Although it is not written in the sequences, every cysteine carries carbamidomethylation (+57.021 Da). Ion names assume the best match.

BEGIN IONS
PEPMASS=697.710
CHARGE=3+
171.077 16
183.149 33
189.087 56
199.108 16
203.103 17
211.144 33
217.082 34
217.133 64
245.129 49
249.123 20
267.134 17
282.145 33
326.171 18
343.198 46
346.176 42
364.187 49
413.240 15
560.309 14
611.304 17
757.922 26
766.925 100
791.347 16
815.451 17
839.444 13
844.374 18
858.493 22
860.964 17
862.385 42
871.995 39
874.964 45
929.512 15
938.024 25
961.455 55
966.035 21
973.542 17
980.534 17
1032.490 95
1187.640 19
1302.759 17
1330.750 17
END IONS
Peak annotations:
  343.198 y3
  1187.640 y12
  938.024 y18²⁺
  217.082 b2
  839.444 b16²⁺
  874.964 b17²⁺
  326.171 y3-NH3
  364.187 y7-NH3²⁺
  929.512 y18-NH3²⁺
  611.304 b6-H2O
  189.087 a2
  413.240 int. PTTL
  560.309 int. PTTLF
Proposed sequence: SEPTTLFKTASALRSSAPLN, possible, 60%
Precursor neutral mass: 2090.108 Da

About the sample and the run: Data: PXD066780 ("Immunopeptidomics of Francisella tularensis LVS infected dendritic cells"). Note that the peptides were measured with no protease digestion. Mass spectrometer used: Q Exactive.